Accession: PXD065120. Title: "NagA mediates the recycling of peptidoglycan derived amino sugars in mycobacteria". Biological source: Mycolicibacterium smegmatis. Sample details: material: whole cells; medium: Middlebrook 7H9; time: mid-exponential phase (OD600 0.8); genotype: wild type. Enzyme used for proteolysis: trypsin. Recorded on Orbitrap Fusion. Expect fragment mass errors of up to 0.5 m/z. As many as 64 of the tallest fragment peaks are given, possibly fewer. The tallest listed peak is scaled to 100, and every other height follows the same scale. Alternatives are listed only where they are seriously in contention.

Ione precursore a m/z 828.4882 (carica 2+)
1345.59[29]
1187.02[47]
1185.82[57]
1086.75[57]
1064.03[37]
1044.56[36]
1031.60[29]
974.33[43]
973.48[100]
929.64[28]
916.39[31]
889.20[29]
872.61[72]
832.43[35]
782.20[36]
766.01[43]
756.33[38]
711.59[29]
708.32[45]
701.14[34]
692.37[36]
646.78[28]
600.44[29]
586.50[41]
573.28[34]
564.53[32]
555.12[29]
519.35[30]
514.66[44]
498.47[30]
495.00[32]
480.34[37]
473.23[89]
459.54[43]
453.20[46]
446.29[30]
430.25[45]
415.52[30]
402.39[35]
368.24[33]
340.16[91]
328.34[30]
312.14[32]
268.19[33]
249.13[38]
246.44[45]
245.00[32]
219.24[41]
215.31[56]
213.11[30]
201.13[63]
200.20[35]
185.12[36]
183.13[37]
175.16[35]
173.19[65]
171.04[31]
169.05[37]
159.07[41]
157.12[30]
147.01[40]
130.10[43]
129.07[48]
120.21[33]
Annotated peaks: 147.01 [y1+], 430.25 [y4+], 600.44 [y6+], 872.61 [y10+], 973.48 [y11+], 1086.75 [y12+], 1185.82 [y13+], 129.07 [y1-H2O+], 169.05 [b2-NH3+], 340.16 [b4-H2O+], 453.20 [b5-H2O+], 974.33 [y11+ iso1], 1187.02 [y13+ iso1]
Assignment: GQATIVLTGGGTGIGLLK
ID confidence: highly likely
Molecular formula: C73H130N20O23; Mass error: +0.0 ppm; Bond coverage: 7 of 17; From protein: 6-phosphogluconolactonase (pgl, A0QWX6); Protein positions: 35-52